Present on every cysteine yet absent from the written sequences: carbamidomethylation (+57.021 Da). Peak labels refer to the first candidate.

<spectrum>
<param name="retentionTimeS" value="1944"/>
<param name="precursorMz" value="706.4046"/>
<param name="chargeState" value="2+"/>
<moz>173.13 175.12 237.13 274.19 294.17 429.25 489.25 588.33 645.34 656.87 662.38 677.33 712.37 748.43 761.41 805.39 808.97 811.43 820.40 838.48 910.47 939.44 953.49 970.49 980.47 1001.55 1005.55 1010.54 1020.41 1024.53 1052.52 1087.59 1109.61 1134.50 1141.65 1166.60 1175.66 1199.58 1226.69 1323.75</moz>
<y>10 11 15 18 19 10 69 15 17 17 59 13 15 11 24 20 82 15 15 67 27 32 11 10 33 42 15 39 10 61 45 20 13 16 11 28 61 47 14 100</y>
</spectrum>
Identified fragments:
m/z 748.43: y8
m/z 1005.55: y11 +ASV
m/z 1175.66: y13 +GL
m/z 588.33: y13++
m/z 656.87: y14++ +H
m/z 237.13: b2 +VH
m/z 811.43: b8
m/z 953.49: b10 +AA
m/z 1010.54: b11 +G
m/z 1109.61: b12 +V
First choice: VHGLASVFAAGVVGK, 90%
Modifications: none
Formula: C65H106N18O17
Calculated mass: 1410.7983 Da
Intensity explained: 18%
Bond coverage: 8 of 14
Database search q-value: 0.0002
Measured neutral mass: 1410.795 Da

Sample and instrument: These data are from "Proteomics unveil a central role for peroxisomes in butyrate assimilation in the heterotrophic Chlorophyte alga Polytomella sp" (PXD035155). Sample: Polytomella sp. SAG 198.80. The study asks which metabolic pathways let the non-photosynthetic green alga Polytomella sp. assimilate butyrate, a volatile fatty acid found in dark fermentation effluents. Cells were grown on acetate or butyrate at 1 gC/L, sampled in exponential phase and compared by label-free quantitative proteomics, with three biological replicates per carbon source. Sample details: strain: SAG 198.80; material: cells; medium: HBP medium with butyrate (1 gC/L); time: exponential growth phase. The sample was digested using trypsin. Mass spectrometer: Q Exactive HF.